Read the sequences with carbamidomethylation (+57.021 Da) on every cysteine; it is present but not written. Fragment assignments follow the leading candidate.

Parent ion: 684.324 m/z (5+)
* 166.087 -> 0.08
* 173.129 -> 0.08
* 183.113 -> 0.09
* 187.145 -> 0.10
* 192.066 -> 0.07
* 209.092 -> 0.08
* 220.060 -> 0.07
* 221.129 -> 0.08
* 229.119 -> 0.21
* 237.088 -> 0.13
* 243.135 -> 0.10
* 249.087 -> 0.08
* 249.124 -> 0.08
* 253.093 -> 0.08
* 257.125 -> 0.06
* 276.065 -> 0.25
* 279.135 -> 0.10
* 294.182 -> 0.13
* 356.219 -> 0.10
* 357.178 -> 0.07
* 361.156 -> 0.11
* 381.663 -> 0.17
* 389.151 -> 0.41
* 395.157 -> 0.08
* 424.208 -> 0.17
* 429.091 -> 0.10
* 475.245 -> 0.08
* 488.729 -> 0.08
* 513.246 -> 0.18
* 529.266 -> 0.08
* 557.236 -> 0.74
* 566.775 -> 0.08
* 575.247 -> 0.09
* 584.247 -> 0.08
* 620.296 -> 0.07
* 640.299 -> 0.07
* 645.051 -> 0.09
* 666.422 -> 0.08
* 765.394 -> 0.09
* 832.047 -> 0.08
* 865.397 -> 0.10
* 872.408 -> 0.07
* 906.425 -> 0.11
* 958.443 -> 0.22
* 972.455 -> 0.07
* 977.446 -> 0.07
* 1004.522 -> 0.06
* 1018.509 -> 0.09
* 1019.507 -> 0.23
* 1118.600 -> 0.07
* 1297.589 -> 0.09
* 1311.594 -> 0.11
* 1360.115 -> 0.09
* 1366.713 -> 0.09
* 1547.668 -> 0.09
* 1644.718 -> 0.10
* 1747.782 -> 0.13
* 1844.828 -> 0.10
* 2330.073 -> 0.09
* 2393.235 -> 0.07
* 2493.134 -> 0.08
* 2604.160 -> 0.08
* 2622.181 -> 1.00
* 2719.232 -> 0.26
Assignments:
b2	253.093
b7++	381.663
b9++	488.729
b11++	566.775
b22	2330.073
b23	2493.134
b24	2622.181
b24++	1311.594
b25	2719.232
b25++	1360.115
b27+++	972.455
y2-H2O	229.119
y3-H2O	357.178
b9-H2O	958.443
b24-H2O	2604.160
PPV internal	294.182
Candidate sequences:
1. HDLHGDSITVGADGEKVDRPDDYEPPVQQEV [0.90]
PTMs: none
Bond coverage: 9 of 30
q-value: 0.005
Source protein: Small ribosomal subunit protein eS1 (rps-3A, P48154)
Residues: 227-257

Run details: Sample organism: Caenorhabditis elegans. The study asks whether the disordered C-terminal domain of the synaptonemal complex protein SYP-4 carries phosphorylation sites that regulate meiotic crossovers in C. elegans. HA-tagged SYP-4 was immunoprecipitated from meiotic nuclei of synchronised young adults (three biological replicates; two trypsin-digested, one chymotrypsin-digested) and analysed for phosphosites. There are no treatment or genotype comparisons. The sample: strain: syp-4::ha(ie29); gfp::cosa-1(meIs8); genotype: HA-tagged SYP-4, GFP-tagged COSA-1; material: meiotic nuclei from germline; time: young adult (48 hours after L1); medium: peptone-enriched nematode growth medium with E. coli OP50; treatment: bait: anti-HA antibody (SYP-4::HA); extract: anti-HA immunoprecipitation, in-gel digestion. Digested with chymotrypsin.